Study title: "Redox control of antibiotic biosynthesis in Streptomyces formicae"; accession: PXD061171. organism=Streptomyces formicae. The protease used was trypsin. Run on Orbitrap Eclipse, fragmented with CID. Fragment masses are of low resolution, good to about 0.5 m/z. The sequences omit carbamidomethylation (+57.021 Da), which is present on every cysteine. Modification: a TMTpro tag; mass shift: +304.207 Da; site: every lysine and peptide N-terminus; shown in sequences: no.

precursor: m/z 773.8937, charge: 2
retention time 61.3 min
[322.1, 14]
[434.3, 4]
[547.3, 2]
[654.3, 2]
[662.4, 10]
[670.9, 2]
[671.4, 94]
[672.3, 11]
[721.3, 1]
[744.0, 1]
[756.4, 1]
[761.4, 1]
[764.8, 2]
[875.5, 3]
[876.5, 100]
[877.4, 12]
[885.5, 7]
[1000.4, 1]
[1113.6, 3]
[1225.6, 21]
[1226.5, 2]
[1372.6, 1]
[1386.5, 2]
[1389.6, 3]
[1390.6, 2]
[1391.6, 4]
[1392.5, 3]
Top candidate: ELDVDPHDFR - 99%
Modifications: only the fixed ones
Chemical formula: C62[13C]7H104N16[15N]2O22
Monoisotopic mass: 1545.7748 Da
Share of listed intensity explained: 92%
Cleavages seen: 7 of 9
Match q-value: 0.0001
Observed mass: 1545.773 Da
Order not shown by the fragments: P6-D8
Explained peaks:
y2	322.1
b1	434.3
b2	547.3
y5-NH3	654.3
b3	662.4
y5	671.4
y5 iso1	672.3
b4	761.4
b5	876.5
b5 iso1	877.4
y7	885.5
y9	1113.6
b8	1225.6
b8 iso1	1226.5
b9	1372.6